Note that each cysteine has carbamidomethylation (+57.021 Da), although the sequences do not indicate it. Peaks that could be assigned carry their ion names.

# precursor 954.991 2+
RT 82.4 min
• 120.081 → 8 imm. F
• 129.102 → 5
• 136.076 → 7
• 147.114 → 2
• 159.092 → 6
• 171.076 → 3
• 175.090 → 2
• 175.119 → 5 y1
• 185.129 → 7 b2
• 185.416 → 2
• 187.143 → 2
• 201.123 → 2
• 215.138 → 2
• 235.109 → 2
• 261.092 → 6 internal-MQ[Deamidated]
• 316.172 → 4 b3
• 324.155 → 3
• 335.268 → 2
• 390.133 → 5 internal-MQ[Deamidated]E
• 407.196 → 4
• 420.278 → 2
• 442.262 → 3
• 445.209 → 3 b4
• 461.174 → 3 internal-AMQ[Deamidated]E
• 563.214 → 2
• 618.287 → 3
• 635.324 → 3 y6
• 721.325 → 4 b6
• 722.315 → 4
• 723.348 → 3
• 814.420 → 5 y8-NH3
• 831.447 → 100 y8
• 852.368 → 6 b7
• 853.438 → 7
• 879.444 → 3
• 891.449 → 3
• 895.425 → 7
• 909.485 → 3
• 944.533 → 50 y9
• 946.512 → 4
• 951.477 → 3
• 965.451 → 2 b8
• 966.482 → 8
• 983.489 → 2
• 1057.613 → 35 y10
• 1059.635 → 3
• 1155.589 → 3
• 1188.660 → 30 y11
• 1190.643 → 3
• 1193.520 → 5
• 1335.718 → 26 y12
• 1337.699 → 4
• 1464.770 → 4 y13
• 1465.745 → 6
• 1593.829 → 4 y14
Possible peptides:
  LAMQ[Deamidated]EFMILPVGAANFR: almost certain, 99%
Calculated monoisotopic mass: 1907.9638 Da; Intensity explained: 72%; Bonds covered: 10 of 16; Taxon: Homo sapiens; Observed mass: 1907.967 Da

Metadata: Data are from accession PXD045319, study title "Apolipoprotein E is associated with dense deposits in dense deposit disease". Sample source (organism): Homo sapiens. Conditions of this sample: material: laser-microdissected glomeruli (FFPE kidney biopsy). The digestion used trypsin.